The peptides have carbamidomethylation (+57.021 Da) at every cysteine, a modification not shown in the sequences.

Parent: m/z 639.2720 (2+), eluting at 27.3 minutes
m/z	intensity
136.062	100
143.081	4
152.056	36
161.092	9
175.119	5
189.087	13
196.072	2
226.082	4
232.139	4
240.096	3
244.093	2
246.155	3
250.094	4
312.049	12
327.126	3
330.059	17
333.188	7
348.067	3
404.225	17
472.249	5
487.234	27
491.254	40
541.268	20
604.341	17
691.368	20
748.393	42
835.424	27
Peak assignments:
- 748.39: y8
- 491.25: y5
- 835.42: y9
- 691.37: y7
- 604.34: y6
- 404.23: y4
- 189.09: b2
- 161.09: a2
- 333.19: y3
- 175.12: y1
- 232.14: y2
Best match: TSS[Phospho]SSGSLSATGR
ID confidence: medium
Next best: TSSS[Phospho]SGSLSATGR (very low)
From protein: Lamin-B2 (LMNB2, Q03252) | Protein positions: 418-430 | Taxon: Homo sapiens | Neutral mass: 1276.529 Da

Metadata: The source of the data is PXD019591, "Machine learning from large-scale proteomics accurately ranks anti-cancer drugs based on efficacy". The origin of the sample is Homo sapiens. The sample: material: cancer cell line. The protease here was trypsin. Instrument: Q Exactive Plus.